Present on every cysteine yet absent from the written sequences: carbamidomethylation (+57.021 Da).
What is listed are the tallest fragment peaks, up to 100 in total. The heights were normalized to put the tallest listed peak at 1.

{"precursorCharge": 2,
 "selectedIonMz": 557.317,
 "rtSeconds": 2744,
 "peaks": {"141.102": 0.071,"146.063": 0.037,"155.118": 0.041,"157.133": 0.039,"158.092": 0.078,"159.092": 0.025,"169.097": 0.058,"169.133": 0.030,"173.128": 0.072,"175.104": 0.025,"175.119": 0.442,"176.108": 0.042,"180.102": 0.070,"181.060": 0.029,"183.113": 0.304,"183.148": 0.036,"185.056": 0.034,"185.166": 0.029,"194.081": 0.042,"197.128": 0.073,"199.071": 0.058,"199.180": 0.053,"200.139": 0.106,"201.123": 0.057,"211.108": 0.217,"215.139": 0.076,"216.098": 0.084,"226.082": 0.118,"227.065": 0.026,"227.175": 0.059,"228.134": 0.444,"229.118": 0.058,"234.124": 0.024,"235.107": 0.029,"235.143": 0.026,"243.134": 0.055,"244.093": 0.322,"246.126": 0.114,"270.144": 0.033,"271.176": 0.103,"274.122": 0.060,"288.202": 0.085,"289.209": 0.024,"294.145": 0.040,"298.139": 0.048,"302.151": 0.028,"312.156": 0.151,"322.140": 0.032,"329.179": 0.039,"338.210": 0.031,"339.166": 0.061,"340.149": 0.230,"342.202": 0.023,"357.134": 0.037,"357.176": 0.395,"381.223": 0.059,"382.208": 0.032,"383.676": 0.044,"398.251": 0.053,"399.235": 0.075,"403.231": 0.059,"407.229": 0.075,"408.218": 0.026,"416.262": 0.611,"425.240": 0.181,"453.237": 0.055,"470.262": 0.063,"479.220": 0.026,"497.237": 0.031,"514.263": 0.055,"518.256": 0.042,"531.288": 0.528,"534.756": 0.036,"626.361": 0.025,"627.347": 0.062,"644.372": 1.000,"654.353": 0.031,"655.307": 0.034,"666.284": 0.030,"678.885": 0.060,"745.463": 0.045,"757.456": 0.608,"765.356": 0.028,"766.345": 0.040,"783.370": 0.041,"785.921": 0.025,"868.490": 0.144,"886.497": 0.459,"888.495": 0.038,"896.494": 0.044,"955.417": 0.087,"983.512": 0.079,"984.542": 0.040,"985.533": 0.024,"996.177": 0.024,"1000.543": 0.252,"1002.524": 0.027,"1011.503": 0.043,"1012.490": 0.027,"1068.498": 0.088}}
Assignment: LNELLDQIR
P(correct): 99%
Modified residues: none; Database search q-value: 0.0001; From protein: Transcriptional repressor rco-1 (MMYC01_210377, A0A175VNY6); Position in protein: 22-30; Neutral mass: 1112.619 Da
Fragment matches: 644.372 y5; 416.262 y3; 757.456 y6; 531.288 y4; 886.497 y7; 228.134 b2; 175.119 y1; 357.176 b3; 244.093 NE internal; 1000.543 y8; 340.149 b3-NH3; 211.108 b2-NH3; 868.490 y7-H2O; 226.082 NE-H2O internal; 200.139 a2; 271.176 y2-NH3; 288.202 y2; 216.098 NE-CO internal; 983.512 y8-NH3; 158.092 y1-NH3; 215.139 EL-CO internal; 399.235 y3-NH3; 470.262 b4; 627.347 y5-NH3; 339.166 b3-H2O; 227.175 LL internal; 229.118 LD internal; 201.123 LD-CO internal; 453.237 b4-NH3; 514.263 y4-NH3; 243.134 EL internal; 199.180 LL-CO internal; 398.251 y3-H2O; 329.179 a3; 626.361 y5-H2O; 342.202 LLD internal

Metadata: The sample analysed here came from Madurella mycetomatis. Conditions of this sample: strain: MM55; material: mycelia; treatment: iron limitation; time: 7 days; medium: iron-deplete yeast nitrogen base with glucose and glutamine, pH 6.5; extract: SDS lysate, FASP tryptic digest. The digesting enzyme was trypsin. These are HCD spectra acquired on Q Exactive.